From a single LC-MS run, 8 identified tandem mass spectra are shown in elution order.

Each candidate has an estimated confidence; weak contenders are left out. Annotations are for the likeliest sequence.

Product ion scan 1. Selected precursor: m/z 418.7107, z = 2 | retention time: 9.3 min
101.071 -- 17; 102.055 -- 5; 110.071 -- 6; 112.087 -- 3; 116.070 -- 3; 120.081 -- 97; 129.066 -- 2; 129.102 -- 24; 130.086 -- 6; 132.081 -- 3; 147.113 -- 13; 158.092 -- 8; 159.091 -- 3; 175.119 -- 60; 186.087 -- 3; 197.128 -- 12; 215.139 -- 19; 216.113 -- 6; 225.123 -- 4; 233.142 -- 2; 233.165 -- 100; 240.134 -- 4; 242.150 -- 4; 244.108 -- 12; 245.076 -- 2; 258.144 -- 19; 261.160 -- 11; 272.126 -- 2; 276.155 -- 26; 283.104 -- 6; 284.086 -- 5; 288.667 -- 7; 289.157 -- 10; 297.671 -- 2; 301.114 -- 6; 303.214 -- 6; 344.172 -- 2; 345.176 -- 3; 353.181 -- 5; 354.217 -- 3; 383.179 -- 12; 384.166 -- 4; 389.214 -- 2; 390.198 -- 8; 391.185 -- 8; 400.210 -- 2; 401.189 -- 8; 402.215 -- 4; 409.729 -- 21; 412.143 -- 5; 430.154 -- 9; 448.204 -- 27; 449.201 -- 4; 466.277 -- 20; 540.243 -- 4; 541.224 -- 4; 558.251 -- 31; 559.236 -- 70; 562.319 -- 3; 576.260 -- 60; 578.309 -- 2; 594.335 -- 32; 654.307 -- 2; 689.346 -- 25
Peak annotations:
147.113	y1
276.155	y2
391.185	y3
448.204	y4
576.260	y5
689.346	y6
345.176	y6^2+
261.160	b2
389.214	b3
129.102	y1-H2O
130.086	y1-NH3
258.144	y2-H2O
558.251	y5-H2O
559.236	y5-NH3
233.165	a2
158.092	internal QG-CO
186.087	internal QG
242.150	internal IQ
245.076	internal DE
301.114	internal QGD
430.154	internal QGDE
101.071	immonium Q
102.055	immonium E
120.081	immonium F
Possible peptides:
  FIQGDEK (99%)

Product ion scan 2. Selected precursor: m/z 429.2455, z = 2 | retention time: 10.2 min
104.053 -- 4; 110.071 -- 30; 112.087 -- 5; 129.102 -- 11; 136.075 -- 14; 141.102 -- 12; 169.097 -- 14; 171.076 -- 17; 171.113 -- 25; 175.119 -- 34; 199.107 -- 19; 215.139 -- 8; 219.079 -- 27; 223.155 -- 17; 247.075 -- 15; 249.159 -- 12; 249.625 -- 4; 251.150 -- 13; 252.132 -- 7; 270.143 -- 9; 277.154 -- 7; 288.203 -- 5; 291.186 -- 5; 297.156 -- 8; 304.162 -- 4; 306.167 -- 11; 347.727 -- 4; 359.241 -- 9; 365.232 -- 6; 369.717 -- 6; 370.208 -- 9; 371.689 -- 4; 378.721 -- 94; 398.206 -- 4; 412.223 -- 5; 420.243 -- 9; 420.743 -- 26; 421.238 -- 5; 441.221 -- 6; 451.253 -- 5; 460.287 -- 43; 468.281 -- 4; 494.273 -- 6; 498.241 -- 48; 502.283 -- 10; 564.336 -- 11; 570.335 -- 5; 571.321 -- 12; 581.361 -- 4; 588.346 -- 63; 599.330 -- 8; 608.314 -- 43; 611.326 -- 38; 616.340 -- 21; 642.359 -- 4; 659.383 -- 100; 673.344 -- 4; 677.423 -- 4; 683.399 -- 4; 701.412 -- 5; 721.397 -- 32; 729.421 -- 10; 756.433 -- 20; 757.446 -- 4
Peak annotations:
175.119	y1
288.203	y2
359.241	y3
460.287	y4
588.346	y5
659.383	y6
756.433	y7
378.721	y7^2+
199.107	b2
270.143	b3
398.206	b4
570.335	y5-H2O
571.321	y5-NH3
642.359	y6-NH3
369.717	y7-H2O^2+
370.208	y7-NH3^2+
252.132	b3-H2O
171.113	a2
420.243	p-H2O^2+
141.102	internal PA-CO
169.097	internal PA
297.156	internal PAQ
112.087	immonium R-NH3
Possible peptides:
  TPAQTALR (99%)

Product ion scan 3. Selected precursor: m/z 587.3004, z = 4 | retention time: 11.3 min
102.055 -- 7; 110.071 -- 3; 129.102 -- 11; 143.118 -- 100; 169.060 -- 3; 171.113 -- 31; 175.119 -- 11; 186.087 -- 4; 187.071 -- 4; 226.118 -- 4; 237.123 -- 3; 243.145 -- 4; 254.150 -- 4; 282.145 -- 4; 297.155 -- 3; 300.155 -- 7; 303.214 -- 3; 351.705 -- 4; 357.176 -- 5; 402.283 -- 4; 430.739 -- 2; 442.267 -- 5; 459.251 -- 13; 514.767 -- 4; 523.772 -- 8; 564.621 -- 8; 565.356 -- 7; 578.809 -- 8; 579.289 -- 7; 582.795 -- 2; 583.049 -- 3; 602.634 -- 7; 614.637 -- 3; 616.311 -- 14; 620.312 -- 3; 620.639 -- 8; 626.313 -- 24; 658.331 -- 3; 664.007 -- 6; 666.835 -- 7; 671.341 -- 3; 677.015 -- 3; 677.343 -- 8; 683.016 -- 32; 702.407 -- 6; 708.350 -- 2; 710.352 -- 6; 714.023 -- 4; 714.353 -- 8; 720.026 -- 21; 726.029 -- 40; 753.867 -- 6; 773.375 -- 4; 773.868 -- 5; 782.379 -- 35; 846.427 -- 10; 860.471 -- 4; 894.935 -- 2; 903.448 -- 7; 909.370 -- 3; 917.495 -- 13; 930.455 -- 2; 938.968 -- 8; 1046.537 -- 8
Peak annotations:
175.119	y1
303.214	y2
402.283	y3
702.407	y5
351.705	y5^2+
860.471	y7
430.739	y7^2+
917.495	y8
459.251	y8^2+
1046.537	y9
523.772	y9^2+
616.311	y11^2+
666.835	y12^2+
710.352	y13^2+
753.867	y14^2+
782.379	y15^2+
846.427	y16^2+
564.621	y16^3+
903.448	y17^2+
602.634	y17^3+
938.968	y18^2+
626.313	y18^3+
664.007	y19^3+
683.016	y20^3+
726.029	y21^3+
171.113	b2
300.155	b3
357.176	b4
514.767	y9-H2O^2+
579.289	y10-NH3^2+
773.375	y15-H2O^2+
773.868	y15-NH3^2+
894.935	y17-NH3^2+
930.455	y18-NH3^2+
282.145	b3-H2O
143.118	a2
582.795	p-H2O^4+
583.049	p-NH3^4+
169.060	internal EG-H2O
186.087	internal AN
187.071	internal EG
243.145	internal NK
102.055	immonium E
110.071	immonium H
Possible peptides:
  GIEGIANKGSSTGQEGGTHYVKR (99%)

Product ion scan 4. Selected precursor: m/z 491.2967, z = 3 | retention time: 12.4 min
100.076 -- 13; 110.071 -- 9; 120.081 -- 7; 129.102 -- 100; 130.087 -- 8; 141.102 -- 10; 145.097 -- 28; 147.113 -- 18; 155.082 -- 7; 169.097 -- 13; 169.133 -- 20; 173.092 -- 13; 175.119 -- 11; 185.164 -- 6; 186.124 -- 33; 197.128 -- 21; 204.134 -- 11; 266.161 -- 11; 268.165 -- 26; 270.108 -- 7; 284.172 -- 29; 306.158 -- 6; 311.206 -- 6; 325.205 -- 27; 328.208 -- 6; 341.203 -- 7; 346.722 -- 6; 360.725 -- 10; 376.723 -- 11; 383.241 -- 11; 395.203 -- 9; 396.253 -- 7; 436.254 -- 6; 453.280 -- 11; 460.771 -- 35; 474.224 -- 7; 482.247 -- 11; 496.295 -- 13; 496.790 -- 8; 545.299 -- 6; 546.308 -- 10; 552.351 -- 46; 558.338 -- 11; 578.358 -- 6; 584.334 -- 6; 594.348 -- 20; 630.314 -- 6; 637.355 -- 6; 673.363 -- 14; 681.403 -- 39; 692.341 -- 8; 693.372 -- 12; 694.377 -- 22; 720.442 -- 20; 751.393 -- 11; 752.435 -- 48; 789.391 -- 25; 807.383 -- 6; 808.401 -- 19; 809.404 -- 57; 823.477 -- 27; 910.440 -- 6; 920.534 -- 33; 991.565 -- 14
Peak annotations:
147.113	y1
284.172	y2
383.241	y3
681.403	y6
341.203	y6^2+
752.435	y7
376.723	y7^2+
823.477	y8
920.534	y9
460.771	y9^2+
991.565	y10
496.295	y10^2+
594.348	y12^2+
552.351	b6
325.205	b7^2+
720.442	b8
360.725	b8^2+
130.087	y1-NH3
266.161	y2-H2O
268.165	b3-NH3
129.102	a2
141.102	internal AP-CO
169.097	internal AP
169.133	internal PV-CO
186.124	internal GK
197.128	internal PV
436.254	internal PVAPA
110.071	immonium H
Possible peptides:
  VGKPVAPAAGQLVHK (99%)

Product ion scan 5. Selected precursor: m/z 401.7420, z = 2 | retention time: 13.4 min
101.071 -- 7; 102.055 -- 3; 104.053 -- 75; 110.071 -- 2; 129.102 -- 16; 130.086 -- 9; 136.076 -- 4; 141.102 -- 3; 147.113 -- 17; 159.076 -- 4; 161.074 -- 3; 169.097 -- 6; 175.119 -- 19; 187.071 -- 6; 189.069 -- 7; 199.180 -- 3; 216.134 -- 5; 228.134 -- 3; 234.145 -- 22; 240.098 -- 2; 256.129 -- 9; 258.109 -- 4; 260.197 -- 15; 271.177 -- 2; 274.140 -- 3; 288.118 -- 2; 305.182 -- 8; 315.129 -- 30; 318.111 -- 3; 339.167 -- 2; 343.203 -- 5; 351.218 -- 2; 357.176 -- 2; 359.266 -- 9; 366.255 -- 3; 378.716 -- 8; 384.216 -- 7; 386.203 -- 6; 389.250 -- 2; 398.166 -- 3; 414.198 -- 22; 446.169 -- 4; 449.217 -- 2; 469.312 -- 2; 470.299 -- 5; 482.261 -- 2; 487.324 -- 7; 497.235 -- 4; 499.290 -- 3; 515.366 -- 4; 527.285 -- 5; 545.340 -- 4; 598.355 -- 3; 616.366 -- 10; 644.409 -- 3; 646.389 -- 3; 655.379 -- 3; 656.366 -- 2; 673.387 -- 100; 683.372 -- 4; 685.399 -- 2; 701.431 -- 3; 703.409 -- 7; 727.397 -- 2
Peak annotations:
175.119	y1
389.250	y3
545.340	y5
646.389	y6
703.409	y7
685.399	y7-H2O
343.203	y7-H2O^2+
129.102	a2
Possible peptides:
  VGTGVLTR (90%)
Apparently also in the isolation window: MGEQVLK/2 at m/z 402.72, with y1 147.113, b2 189.069, y2 260.197, b3 318.111, y3 359.266, b4 446.169, y4 487.324, y5 616.366, y6 673.387

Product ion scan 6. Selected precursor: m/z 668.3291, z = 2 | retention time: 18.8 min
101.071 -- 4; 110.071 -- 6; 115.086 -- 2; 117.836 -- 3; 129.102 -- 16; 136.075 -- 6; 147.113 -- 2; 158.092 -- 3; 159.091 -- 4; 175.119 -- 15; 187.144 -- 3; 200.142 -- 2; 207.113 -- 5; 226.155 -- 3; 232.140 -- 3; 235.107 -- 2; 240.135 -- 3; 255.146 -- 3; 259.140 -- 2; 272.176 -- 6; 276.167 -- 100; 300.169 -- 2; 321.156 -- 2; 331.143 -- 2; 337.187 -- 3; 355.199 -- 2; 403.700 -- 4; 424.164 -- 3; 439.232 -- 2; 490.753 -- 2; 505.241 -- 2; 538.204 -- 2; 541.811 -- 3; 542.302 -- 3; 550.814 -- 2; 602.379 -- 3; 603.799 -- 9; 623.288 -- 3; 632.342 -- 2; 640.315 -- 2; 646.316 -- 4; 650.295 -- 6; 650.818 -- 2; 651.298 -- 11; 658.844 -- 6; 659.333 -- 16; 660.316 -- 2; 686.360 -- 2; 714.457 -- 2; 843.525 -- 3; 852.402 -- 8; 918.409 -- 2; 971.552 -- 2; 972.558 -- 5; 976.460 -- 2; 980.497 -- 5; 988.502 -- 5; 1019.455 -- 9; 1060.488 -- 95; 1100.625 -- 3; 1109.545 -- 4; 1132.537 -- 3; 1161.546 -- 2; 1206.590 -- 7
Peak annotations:
175.119	y1
276.167	y2
650.295	y6
403.700	y7^2+
300.169	b2
686.360	b5
1060.488	b9
158.092	y1-NH3
259.140	y2-NH3
918.409	y8-NH3
1019.455	y9-NH3
1132.537	y10-NH3
272.176	a2
159.091	immonium W
Possible peptides:
  WLTERAGMDTR (99%)

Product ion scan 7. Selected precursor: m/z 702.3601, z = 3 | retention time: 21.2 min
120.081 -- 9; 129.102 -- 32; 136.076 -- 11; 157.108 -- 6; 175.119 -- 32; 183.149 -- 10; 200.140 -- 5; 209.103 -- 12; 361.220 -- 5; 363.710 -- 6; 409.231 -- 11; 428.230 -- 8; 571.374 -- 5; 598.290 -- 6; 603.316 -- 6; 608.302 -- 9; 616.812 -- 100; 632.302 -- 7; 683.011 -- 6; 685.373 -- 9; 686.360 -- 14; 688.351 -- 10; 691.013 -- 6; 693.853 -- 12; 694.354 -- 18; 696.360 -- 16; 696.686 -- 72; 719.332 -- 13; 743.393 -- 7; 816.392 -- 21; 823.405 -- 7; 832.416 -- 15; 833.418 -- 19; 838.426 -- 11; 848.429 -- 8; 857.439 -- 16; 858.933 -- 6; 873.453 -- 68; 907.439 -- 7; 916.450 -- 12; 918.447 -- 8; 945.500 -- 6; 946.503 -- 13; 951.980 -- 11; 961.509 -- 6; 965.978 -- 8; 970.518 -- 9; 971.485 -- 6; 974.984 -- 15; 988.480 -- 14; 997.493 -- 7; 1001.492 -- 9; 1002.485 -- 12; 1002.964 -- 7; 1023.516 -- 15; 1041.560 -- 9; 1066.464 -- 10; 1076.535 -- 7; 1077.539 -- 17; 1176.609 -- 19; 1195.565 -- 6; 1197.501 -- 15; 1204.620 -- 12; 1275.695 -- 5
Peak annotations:
175.119	y1
361.220	y3
873.453	y9
988.480	y10
918.447	y16^2+
974.984	y17^2+
363.710	b5^2+
428.230	b6^2+
616.812	b9^2+
816.392	b14^2+
916.450	b16^2+
965.978	b17^2+
157.108	y1-H2O
838.426	b6-NH3
1001.492	b7-NH3
608.302	b9-NH3^2+
907.439	b16-H2O^2+
696.360	p-H2O^3+
696.686	p-NH3^3+
136.076	immonium Y
Possible peptides:
  RLWNREYVDGNGGNISVR (99%)
Apparently also in the isolation window: KVVMIISPDSTGR/2 at m/z 701.89, with y6 632.302, y7 719.332, y8 832.416, y9 945.500, y10 1076.535

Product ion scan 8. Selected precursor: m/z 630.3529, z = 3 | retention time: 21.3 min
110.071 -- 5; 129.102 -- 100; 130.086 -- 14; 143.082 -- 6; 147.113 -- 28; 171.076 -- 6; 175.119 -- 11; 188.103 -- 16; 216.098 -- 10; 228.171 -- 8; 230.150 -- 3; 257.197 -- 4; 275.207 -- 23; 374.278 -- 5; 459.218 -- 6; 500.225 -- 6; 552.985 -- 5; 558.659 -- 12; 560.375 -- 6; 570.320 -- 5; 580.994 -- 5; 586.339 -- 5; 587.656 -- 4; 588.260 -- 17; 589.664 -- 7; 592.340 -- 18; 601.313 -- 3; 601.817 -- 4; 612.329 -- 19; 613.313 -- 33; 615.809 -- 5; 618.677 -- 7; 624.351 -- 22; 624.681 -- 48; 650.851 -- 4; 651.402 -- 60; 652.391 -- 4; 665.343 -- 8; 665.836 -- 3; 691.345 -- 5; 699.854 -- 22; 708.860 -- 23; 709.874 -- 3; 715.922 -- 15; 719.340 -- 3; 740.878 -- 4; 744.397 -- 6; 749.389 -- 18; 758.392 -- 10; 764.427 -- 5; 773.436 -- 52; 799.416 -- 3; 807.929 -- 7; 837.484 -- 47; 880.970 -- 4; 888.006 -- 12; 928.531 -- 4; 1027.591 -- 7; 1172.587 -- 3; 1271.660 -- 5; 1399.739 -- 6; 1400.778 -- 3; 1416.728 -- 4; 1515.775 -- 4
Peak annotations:
147.113	y1
275.207	y2
374.278	y3
560.375	y5
651.402	y11^2+
715.922	y12^2+
773.436	y13^2+
837.484	y14^2+
558.659	y14^3+
888.006	y15^2+
592.340	y15^3+
216.098	b2
459.218	b4
588.260	b5
615.809	b10^2+
665.343	b11^2+
708.860	b12^2+
1515.775	b13
758.392	b13^2+
807.929	b14^2+
129.102	y1-H2O
130.086	y1-NH3
257.197	y2-H2O
764.427	y13-H2O^2+
699.854	b12-H2O^2+
749.389	b13-H2O^2+
799.416	b14-NH3^2+
188.103	a2
624.351	p-H2O^3+
624.681	p-NH3^3+
228.171	internal VK
230.150	internal TK
Possible peptides:
  NTKDEPRFELVSVVKK (99%)

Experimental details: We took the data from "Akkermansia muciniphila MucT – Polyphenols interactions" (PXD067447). The sample is from Akkermansia muciniphila ATCC BAA-835. Recorded for this sample: strain: MucT (ATCC BAA-835); material: cells; medium: basal medium; treatment: vehicle control; time: 21 h. Protease used: trypsin. MS instrument: Orbitrap Exploris 480 | fragmentation: HCD.